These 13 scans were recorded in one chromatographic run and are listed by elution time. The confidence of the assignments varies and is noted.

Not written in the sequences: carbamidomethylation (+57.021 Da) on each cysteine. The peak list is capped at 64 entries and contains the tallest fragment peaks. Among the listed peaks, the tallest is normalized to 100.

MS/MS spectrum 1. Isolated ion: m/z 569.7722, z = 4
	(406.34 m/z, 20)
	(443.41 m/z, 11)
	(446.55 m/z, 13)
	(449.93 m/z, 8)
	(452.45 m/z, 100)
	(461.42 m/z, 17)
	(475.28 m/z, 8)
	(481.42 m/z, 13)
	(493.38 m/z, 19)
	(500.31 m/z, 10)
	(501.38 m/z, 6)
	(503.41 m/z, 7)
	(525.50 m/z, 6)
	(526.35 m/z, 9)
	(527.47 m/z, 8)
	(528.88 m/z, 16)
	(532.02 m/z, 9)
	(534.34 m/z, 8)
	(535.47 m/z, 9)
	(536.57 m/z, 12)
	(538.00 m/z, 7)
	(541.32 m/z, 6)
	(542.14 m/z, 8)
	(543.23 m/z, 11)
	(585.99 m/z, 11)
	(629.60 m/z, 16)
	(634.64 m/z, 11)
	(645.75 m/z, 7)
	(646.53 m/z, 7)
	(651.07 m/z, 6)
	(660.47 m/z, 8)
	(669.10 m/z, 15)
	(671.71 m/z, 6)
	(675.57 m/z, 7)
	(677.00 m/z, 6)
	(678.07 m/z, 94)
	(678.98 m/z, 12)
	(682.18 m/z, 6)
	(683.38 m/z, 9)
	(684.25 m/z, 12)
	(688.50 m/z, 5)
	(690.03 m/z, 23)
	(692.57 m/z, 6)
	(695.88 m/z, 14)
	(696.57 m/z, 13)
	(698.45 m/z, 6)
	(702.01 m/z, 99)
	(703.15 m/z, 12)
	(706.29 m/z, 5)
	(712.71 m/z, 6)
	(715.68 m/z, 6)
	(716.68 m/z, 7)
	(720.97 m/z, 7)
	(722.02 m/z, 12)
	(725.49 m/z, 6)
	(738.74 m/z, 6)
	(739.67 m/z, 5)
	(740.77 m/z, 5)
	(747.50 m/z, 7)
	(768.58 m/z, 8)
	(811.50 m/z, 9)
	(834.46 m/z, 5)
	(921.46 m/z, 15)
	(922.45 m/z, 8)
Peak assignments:
406.34  y7++
452.45  y13+++
461.42  b9++
481.42  y14+++
493.38  y9++
500.31  y4
528.88  y10++
585.99  y11++
629.60  y12++
660.47  b6
678.07  y13++
702.01  y20+++
747.50  b7
811.50  y7
834.46  b8
921.46  b9
922.45  b9 isotope
Candidate peptides:
  TASRPFSSSPSNASSPDVTHSR isolated at M+1 - fair
  TASRPFSSSPSN[+0.9840]ASSPDVTHSR - speculative

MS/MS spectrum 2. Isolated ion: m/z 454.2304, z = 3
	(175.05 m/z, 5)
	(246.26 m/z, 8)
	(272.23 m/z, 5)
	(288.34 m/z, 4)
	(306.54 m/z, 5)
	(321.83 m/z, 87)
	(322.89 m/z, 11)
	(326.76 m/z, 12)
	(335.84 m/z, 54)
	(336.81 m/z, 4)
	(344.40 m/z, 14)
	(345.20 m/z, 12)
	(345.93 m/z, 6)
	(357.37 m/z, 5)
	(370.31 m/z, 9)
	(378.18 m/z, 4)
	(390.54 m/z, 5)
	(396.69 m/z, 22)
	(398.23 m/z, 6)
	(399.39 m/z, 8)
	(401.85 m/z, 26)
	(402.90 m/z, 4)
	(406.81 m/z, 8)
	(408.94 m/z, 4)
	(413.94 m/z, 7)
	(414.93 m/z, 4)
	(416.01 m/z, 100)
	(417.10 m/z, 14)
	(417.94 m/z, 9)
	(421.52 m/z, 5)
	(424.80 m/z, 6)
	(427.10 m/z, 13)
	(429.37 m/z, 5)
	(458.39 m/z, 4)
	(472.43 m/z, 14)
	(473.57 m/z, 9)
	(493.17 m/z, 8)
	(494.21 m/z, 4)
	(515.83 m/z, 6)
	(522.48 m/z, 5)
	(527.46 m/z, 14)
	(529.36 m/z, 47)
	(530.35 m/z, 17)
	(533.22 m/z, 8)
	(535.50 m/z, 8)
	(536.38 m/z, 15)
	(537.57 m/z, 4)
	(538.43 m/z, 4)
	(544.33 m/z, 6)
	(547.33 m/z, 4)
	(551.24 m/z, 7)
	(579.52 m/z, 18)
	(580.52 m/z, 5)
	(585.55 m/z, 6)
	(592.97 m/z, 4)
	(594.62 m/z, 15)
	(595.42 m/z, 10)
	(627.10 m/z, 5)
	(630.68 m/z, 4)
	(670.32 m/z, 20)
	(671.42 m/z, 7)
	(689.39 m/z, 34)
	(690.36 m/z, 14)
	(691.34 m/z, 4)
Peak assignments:
175.05  y1
288.34  y2
326.76  b6-H2O++
335.84  b6++
344.40  y8+++
406.81  b7-H2O++
416.01  b7++ or y3
472.43  b8++
515.83  y8++
527.46  b9-H2O++
529.36  y4
530.35  y4 isotope
533.22  b5
536.38  b9++
670.32  b6
671.42  b6 isotope
689.39  y5
690.36  y5 isotope
Candidate peptides:
  GDRFGHCIQLR isolated at M+2 - firm
Modifications: only the fixed ones
Formula: C57H91N21O16S

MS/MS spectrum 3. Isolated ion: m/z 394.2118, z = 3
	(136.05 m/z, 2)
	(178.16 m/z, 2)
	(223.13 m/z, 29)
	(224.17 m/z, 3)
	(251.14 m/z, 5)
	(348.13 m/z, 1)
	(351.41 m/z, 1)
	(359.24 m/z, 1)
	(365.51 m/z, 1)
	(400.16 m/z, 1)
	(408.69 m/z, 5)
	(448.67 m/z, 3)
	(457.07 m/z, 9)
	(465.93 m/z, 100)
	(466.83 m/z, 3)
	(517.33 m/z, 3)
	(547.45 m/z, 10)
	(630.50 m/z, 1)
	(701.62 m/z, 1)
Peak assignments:
136.05  imm(Y)
223.13  a2
251.14  b2
408.69  y7++
457.07  y8-H2O++
465.93  y8++
517.33  y4
547.45  y9++
630.50  y5
701.62  y6
Candidate peptides:
  SYNN[+0.9840]ALEKLK - fair
  SYN[+0.9840]NALEKLK - speculative

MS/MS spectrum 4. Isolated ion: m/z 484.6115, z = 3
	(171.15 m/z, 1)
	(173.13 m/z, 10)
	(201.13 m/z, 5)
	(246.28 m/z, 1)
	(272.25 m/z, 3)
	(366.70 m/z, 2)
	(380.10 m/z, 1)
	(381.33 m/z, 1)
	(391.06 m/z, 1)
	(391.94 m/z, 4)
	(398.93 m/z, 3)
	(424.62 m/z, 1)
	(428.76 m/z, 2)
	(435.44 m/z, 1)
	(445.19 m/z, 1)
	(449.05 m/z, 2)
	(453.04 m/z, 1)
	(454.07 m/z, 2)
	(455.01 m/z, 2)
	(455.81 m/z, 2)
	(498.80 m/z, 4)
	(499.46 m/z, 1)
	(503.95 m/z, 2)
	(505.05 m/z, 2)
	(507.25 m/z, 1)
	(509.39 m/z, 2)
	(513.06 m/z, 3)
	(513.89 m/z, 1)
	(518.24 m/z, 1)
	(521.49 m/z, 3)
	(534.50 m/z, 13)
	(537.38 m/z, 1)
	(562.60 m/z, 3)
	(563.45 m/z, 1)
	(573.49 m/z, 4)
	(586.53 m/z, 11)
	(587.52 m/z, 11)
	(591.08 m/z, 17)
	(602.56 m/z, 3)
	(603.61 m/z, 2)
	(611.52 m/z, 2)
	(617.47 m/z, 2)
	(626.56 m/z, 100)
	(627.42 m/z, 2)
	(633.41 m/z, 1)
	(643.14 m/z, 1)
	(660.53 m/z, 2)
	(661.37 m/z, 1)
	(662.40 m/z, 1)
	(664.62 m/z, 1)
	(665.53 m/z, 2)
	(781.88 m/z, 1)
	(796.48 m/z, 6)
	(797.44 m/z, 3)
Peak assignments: no assignments
Candidate peptides: no confident match

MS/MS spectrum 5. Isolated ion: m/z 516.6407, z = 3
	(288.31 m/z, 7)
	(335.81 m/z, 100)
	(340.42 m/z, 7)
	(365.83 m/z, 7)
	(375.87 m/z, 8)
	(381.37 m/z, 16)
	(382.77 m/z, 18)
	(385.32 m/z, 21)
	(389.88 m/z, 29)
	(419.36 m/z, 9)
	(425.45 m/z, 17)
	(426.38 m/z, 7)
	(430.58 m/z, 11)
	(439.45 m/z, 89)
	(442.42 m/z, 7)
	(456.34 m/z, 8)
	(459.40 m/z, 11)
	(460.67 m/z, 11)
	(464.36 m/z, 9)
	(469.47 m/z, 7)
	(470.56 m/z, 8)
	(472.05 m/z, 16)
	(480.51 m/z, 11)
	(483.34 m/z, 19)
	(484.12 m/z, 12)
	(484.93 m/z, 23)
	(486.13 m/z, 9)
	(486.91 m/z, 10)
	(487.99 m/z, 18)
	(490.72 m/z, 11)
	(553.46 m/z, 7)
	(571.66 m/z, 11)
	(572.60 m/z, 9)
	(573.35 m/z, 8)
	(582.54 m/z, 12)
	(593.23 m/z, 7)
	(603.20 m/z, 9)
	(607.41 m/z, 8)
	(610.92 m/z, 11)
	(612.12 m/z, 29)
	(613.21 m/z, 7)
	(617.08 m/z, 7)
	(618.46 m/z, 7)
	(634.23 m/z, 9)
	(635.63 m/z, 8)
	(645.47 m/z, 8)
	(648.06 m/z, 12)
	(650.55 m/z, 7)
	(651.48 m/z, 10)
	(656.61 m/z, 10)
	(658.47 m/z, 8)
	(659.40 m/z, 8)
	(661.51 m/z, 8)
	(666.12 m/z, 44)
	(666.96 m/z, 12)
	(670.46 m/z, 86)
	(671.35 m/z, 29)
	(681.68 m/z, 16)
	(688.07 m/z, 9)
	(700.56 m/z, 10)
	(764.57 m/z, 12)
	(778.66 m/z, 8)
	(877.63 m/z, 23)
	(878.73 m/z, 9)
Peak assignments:
335.81  y6++
340.42  b6++
385.32  y7++
389.88  b7++
439.45  b8++
483.34  y9++
487.99  b9++
573.35  y5
582.54  b5
661.51  b6-H2O
670.46  y6
671.35  y6 isotope
778.66  b7
877.63  b8
878.73  b8 isotope
Candidate peptides:
  LRQPSPVVPALQNK isolated at M+1 - fair

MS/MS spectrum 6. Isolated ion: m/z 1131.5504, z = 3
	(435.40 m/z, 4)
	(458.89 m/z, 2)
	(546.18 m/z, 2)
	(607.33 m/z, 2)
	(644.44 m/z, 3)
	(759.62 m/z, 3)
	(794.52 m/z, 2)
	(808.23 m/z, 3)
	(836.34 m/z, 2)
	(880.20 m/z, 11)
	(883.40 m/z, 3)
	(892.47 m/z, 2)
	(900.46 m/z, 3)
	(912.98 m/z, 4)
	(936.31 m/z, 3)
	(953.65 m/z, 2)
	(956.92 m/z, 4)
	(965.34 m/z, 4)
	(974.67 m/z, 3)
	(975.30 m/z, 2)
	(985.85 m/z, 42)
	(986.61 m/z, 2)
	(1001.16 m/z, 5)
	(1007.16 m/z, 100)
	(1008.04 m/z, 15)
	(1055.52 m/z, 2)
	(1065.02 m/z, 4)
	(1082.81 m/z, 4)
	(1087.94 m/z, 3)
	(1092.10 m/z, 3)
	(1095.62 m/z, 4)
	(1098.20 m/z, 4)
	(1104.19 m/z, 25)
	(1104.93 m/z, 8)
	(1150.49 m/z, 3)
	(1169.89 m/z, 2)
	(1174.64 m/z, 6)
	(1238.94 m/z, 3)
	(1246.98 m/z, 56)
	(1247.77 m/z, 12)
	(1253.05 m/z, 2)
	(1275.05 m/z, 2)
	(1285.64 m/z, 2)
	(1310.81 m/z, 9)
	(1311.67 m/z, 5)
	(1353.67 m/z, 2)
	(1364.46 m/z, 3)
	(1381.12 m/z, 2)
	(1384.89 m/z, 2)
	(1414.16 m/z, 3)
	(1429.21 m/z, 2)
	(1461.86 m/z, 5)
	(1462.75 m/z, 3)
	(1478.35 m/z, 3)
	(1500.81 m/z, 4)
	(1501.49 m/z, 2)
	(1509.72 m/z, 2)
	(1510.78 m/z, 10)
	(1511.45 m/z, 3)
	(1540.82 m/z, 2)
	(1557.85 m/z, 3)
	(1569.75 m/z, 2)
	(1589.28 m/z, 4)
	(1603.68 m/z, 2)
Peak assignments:
607.33  b7-H2O
644.44  y6
880.20  y19++
883.40  b10-NH3
900.46  b10
1007.16  y34+++
1104.19  y25-H2O++
1104.93  y25-NH3++
1150.49  b13-NH3
1169.89  y26++
1174.64  y12
1246.98  y28++
1310.81  y30++
1509.72  y34++
Candidate peptides:
  QSGTPPGM[+15.9949]GAPGIPGAAGIGGAGGREPSTTSGGGQLNR isolated at M+1 - speculative
  QSGTPPGM[+15.9949]GAPGIPGAAGIGGAGGREPSTTSGGGQLN[+0.9840]R - speculative
  QSGTPP[+15.9949]GMGAPGIPGAAGIGGAGGREPSTTSGGGQLNR isolated at M+1 - speculative
  QSGTPPGM[+15.9949]GAPGIPGAAGIGGAGGREPSTTSGGGQ[+0.9840]LNR - speculative

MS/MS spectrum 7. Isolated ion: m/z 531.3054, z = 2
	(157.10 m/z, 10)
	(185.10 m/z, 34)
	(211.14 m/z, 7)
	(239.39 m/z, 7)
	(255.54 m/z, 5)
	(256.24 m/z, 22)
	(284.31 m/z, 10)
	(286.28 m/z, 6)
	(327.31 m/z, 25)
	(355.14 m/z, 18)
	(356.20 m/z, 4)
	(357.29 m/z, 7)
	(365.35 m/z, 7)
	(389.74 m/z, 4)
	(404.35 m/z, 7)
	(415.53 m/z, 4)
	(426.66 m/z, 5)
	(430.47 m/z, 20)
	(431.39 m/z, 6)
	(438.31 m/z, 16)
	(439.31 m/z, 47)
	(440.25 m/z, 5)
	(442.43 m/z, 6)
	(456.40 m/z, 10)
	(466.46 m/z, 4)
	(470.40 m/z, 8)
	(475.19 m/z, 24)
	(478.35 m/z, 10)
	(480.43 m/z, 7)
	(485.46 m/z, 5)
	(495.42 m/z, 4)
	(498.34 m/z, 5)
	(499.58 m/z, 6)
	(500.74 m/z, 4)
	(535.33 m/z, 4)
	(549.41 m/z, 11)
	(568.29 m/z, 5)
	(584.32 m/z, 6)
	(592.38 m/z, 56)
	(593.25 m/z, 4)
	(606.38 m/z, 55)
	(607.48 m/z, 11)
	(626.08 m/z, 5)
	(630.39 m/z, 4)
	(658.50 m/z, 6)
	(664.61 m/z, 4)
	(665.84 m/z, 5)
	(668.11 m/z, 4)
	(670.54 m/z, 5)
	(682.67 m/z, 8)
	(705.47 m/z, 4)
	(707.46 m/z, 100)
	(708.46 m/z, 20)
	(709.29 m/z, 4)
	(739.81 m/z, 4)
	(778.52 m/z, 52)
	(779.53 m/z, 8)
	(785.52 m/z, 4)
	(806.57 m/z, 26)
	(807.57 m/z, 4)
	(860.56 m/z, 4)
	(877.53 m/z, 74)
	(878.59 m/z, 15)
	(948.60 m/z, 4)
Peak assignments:
157.10  a2
185.10  b2
256.24  b3
327.31  a4
365.35  y2
430.47  y8-H2O++
438.31  b5-H2O
439.31  y8++
456.40  b5
478.35  y3
495.42  b6-H2O
549.41  y4
584.32  b7
606.38  y5
607.48  y5 isotope
707.46  y6
708.46  y6 isotope
806.57  y7
807.57  y7 isotope
860.56  y8-NH3
877.53  y8
878.59  y8 isotope
948.60  y9
Candidate peptides:
  LAAVTGAIW[+31.9898]K - good
Modifications: dioxidation on W9
Formula: C49H80N12O14

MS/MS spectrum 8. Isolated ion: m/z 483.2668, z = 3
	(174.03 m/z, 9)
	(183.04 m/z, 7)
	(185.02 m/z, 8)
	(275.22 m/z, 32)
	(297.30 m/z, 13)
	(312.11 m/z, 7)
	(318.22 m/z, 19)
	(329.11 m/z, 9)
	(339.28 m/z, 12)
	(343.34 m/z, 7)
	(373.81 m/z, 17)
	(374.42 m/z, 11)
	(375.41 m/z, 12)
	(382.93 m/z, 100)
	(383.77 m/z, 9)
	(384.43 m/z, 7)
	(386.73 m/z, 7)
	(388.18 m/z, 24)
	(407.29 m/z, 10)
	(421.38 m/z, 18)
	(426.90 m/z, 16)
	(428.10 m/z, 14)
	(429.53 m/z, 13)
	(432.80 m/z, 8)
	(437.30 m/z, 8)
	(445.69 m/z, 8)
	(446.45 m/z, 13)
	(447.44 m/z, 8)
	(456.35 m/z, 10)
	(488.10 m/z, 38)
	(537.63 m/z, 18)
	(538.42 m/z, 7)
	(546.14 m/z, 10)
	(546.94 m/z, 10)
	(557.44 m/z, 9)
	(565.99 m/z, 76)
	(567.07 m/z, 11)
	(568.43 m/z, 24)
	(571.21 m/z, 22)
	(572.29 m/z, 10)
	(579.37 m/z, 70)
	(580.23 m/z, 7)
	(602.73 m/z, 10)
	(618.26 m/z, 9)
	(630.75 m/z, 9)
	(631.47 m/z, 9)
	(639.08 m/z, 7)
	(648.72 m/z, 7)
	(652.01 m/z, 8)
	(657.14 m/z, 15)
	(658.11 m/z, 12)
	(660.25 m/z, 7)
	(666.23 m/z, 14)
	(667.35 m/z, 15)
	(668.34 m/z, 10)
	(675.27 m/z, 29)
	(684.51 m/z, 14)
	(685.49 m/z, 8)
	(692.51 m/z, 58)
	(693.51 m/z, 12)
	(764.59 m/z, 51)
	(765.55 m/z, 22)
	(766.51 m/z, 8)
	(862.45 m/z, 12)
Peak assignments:
318.22  b2
375.41  b3
382.93  y6++
421.38  y3
456.35  b4-H2O
488.10  y8++
537.63  y9++
565.99  y10++
568.43  y4
667.35  y5
675.27  y11++
684.51  b6
685.49  b6 isotope
764.59  y6
765.55  y6 isotope
Candidate peptides:
  VW[+31.9898]GVPIPVFHHK - good
Modifications: dioxidation on W2
Formula: C71H102N18O15

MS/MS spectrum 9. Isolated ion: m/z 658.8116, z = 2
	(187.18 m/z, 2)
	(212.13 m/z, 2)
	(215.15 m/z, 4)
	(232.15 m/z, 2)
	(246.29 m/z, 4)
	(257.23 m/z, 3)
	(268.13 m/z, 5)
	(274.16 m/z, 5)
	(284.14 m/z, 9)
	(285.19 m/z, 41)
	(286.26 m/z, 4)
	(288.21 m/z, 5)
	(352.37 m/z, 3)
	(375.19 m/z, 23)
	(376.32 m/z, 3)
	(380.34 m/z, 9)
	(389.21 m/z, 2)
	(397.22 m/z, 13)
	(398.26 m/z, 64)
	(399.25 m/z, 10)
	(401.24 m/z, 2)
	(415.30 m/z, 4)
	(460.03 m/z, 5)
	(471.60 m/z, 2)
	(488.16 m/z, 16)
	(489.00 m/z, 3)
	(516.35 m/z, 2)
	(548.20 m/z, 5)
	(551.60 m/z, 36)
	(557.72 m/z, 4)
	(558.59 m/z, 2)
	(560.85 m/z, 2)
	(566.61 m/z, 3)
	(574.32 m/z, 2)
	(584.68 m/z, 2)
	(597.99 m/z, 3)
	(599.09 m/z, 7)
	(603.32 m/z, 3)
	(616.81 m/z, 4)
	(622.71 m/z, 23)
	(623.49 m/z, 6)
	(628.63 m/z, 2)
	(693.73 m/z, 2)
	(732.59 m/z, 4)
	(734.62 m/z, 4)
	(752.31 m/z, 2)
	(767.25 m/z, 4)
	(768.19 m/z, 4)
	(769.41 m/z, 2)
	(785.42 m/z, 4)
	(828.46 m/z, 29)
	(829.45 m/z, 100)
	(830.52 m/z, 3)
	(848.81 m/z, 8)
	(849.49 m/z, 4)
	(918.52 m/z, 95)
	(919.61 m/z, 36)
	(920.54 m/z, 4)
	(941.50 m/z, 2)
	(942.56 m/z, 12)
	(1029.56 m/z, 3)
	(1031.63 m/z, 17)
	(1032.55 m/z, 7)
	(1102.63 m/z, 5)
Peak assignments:
187.18  a2
215.15  b2
288.21  y2
375.19  b3
376.32  b3 isotope
415.30  y7++
488.16  b4
489.00  b4 isotope
551.60  y9++
603.32  y5
829.45  y7
830.52  y7 isotope
942.56  y8
1029.56  b9
1102.63  y9
Candidate peptides:
  DVCLPEQ[+0.9840]ADLR - good
Modifications: deamidation on Q7
Formula: C54H89N15O21S

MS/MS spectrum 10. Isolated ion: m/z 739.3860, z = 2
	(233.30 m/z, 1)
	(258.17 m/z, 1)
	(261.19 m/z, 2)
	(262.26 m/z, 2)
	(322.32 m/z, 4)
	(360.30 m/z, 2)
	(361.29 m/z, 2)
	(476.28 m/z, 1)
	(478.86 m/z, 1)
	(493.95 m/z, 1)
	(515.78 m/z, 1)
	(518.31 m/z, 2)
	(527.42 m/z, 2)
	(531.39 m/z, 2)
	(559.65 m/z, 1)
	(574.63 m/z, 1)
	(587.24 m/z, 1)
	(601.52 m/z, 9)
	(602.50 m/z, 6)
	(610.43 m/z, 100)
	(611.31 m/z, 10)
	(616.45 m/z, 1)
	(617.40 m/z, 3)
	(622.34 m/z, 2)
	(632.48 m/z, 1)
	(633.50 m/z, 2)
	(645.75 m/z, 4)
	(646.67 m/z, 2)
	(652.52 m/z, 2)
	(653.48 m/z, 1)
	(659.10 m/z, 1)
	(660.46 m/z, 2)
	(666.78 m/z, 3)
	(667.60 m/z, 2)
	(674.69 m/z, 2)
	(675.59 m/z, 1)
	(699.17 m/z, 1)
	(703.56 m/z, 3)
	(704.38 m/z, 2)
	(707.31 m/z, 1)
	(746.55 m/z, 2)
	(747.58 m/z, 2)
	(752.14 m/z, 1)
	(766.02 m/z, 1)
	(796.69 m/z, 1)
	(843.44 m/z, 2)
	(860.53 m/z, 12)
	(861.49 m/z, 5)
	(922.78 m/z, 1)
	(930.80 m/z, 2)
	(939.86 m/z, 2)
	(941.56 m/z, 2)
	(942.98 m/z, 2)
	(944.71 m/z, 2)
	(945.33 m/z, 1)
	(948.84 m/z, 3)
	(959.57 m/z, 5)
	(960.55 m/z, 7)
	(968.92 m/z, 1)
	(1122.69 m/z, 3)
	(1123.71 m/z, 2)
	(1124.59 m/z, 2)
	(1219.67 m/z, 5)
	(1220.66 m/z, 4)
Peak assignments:
361.29  y3
601.52  y11-H2O++
610.43  y11++
617.40  b5
746.55  y7
860.53  y8
861.49  y8 isotope
941.56  y9-H2O
959.57  y9
1122.69  y10
1123.71  y10 isotope
1219.67  y11
1220.66  y11 isotope
Candidate peptides:
  WAPYVNTNGLVSR isolated at M+1 - firm
Modifications: none
Formula: C67H101N19O19

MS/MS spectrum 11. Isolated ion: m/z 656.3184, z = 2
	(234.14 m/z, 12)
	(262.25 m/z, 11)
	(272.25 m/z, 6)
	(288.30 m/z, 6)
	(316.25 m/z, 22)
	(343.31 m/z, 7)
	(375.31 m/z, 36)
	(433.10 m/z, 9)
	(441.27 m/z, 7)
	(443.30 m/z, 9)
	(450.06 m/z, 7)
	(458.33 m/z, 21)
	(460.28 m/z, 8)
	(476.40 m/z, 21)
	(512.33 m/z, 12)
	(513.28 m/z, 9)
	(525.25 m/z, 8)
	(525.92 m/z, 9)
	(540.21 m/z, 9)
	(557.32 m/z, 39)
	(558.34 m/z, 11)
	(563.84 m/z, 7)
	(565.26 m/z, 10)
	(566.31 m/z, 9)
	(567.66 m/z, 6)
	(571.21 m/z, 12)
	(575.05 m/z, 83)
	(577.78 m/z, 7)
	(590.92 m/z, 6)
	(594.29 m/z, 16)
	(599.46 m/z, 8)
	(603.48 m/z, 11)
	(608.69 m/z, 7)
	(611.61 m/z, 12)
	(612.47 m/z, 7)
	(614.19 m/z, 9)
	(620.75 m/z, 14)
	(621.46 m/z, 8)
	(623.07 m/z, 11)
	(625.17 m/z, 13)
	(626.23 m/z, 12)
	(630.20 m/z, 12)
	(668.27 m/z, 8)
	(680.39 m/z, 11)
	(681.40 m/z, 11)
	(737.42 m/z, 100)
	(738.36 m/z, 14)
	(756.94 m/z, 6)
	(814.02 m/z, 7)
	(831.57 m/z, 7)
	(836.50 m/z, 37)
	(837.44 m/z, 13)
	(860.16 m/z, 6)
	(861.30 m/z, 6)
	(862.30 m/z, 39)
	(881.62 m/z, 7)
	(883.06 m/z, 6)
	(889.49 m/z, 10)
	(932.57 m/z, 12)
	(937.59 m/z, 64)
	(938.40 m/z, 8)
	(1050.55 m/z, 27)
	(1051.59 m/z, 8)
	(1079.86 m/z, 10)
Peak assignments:
234.14  a2
262.25  b2
375.31  b3
458.33  b4-H2O
460.28  y8-H2O++
476.40  b4
525.92  y9++
557.32  b5-H2O
565.26  y4
599.46  y10++
680.39  y5
737.42  y6
738.36  y6 isotope
836.50  y7
837.44  y7 isotope
937.59  y8
938.40  y8 isotope
1050.55  y9
1051.59  y9 isotope
Candidate peptides:
  NFLTVGDW[+31.9898]TAR - good
Modifications: dioxidation on W8
Formula: C58H86N16O19

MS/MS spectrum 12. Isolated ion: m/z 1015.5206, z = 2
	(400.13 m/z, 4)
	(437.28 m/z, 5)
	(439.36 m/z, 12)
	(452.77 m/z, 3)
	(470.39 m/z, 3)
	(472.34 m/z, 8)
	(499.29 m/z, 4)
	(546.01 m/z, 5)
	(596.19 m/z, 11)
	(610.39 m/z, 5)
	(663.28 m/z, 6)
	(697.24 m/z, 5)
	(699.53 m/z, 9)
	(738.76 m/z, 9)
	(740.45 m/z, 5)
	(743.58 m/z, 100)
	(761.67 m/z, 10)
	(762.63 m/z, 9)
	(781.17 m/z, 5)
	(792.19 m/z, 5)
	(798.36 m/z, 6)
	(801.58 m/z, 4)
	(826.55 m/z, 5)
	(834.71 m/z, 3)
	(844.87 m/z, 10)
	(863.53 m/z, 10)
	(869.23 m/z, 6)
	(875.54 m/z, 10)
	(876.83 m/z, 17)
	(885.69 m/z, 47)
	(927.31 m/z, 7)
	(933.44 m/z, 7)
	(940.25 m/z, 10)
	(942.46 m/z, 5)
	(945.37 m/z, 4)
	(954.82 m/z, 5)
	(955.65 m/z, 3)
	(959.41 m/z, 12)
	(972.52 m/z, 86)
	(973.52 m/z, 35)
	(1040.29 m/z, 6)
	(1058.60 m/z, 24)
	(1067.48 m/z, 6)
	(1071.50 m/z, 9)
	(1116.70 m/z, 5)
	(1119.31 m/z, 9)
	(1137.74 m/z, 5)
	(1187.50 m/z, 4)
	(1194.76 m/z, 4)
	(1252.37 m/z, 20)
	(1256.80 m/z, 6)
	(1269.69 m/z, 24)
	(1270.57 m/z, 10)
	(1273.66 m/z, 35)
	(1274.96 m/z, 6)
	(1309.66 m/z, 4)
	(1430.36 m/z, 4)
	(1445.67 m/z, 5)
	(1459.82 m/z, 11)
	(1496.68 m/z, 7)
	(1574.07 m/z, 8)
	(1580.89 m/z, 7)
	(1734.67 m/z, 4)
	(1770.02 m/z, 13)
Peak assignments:
439.36  b4-H2O
472.34  y4
740.45  b7-NH3
743.58  y6-H2O
761.67  y6
826.55  b8-H2O
875.54  y7
885.69  y16++
942.46  b9-NH3
959.41  b9
972.52  y8
973.52  y8 isotope
1058.60  b10
1071.50  y9
1137.74  b11-H2O
1269.69  b12
1270.57  b12 isotope
1273.66  y11
1459.82  y13
1770.02  y16
Candidate peptides:
  LFPVNSVSDVPNW[+15.9949]SSPLR - fair
  LFPVNSVSDVPNWSSP[+15.9949]LR - speculative

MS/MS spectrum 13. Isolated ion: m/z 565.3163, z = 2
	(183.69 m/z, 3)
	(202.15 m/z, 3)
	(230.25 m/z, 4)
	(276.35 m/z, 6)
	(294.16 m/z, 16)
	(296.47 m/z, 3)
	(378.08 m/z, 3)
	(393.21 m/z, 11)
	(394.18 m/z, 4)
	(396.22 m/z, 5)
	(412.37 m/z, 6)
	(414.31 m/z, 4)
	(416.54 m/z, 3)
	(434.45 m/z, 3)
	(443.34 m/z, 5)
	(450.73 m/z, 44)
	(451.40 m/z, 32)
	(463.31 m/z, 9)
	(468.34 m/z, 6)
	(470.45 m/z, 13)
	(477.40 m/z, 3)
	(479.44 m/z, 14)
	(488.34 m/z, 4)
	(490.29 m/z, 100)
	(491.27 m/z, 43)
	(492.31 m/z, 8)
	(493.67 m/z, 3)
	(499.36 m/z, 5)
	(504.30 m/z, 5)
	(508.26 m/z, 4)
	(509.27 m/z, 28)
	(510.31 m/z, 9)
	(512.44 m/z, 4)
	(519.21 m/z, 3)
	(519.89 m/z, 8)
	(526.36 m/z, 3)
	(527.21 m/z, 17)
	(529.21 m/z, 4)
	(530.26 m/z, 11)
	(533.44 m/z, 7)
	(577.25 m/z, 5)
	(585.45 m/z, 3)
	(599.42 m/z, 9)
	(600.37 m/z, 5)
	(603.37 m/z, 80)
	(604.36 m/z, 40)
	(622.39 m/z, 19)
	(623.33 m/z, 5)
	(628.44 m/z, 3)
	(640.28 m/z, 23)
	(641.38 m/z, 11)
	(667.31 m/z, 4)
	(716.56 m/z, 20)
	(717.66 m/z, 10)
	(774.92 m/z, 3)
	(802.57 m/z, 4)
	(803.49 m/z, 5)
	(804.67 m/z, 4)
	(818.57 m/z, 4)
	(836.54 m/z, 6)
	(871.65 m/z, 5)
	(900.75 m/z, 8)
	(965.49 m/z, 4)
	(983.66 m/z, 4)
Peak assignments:
202.15  a3
294.16  y2
393.21  y3
394.18  y3 isotope
396.22  b5-H2O
450.73  y8++
470.45  y9-H2O++
479.44  y9++
490.29  y4
491.27  y4 isotope
509.27  b6-H2O
510.31  b6-H2O isotope
527.21  b6
603.37  y5
604.36  y5 isotope
622.39  b7-H2O
640.28  b7
641.38  b7 isotope
716.56  y6
717.66  y6 isotope
803.49  y7
836.54  b9
965.49  b10-H2O
Candidate peptides:
  N[+0.9840]GGPSIIPVFK - firm
Modifications: deamidation on N1
Formula: C53H84N12O15

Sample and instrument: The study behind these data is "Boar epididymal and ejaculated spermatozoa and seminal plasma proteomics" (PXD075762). The sample was obtained from Sus scrofa domesticus. Conditions of this sample: strain: Pietrain; material: ejaculated spermatozoa; health: mature fertile; fraction: gel band 3; extract: SDS extraction, SDS-PAGE in-gel tryptic digest. Protease for the digest: trypsin. Peptides were fragmented with CID and the spectra were recorded on LTQ Orbitrap Velos. Expect fragment mass errors of up to 0.5 m/z.